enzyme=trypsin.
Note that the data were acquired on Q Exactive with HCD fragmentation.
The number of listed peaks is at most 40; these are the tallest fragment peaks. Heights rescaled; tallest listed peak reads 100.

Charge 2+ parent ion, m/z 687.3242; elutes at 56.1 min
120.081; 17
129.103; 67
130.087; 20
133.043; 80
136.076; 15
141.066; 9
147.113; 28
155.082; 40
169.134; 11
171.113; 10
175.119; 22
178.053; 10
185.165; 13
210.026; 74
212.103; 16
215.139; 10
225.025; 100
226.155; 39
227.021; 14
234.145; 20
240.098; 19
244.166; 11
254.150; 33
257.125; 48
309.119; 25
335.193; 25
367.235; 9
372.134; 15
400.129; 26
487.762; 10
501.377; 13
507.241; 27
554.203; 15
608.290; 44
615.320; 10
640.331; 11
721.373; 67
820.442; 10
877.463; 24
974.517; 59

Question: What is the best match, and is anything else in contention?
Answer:
1) [Gln->pyro-Glu]-QGAC[Carbamidomethyl]PGVLTGDTSK, probability 99%

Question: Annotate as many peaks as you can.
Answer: 133.043: imm C(cam) | 721.373: y7 | 129.103: y1-H2O | 974.517: y10 | 608.290: y6 | 254.150: internal PGV | 147.113: y1 | 507.241: y5 | 400.129: b4 | 335.193: y3 | 877.463: y9 | 130.087: y1-NH3 | 234.145: y2 | 240.098: b3 | 212.103: a3 | 372.134: a4 | 554.203: b6 | 487.762: y10(2+) | 820.442: y8 | 141.066: a2 | 367.235: internal PGVL

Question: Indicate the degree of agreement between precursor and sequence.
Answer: The error is +3.3 ppm relative to the theoretical m/z of 687.3219.

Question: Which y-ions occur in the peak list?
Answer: y1, y2, y3, y5, y6, y7, y8, y9 and y10.